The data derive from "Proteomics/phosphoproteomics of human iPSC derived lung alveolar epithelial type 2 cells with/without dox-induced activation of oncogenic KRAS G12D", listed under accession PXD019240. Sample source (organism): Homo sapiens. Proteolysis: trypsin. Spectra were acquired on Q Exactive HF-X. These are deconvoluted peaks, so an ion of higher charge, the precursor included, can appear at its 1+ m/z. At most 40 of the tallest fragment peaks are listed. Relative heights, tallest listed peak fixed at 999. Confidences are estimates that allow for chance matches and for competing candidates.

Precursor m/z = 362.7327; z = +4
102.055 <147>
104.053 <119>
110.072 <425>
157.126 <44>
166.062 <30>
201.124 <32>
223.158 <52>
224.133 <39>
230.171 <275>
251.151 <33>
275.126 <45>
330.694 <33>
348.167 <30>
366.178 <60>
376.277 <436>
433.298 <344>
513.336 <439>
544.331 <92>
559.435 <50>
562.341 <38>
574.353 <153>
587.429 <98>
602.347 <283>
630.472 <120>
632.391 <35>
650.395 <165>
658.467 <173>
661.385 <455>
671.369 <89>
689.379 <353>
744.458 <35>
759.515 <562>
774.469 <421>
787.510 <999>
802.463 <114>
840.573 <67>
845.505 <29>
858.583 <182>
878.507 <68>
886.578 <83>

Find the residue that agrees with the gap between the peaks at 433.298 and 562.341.
Observed difference: 129.043. Matching residue: glutamate (E). Residue mass: 129.043.

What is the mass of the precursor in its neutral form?
(m/z − 1.00728) × 4 = 1446.902 Da.

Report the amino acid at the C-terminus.
That is lysine (K).

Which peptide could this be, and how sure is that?
[TMT6plex]-K[TMT6plex]AEVEGK[TMT6plex] - 99%

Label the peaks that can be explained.
y1 +K[TMT6plex] (376.277), y2 +G (433.298), y3 +E (562.341), b1 +[TMT6plex]-K[TMT6plex] (587.429), b2 +A (658.467), b3 +E (787.510), b4 +V (886.578), y3-H2O (544.331), a1 (559.435), a2 (630.472), a3 (759.515), a4 (858.583), immonium E (102.055), intact tag (230.171)

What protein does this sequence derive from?
Heterogeneous nuclear ribonucleoprotein U (HNRNPU, Q00839), residues 620 to 626.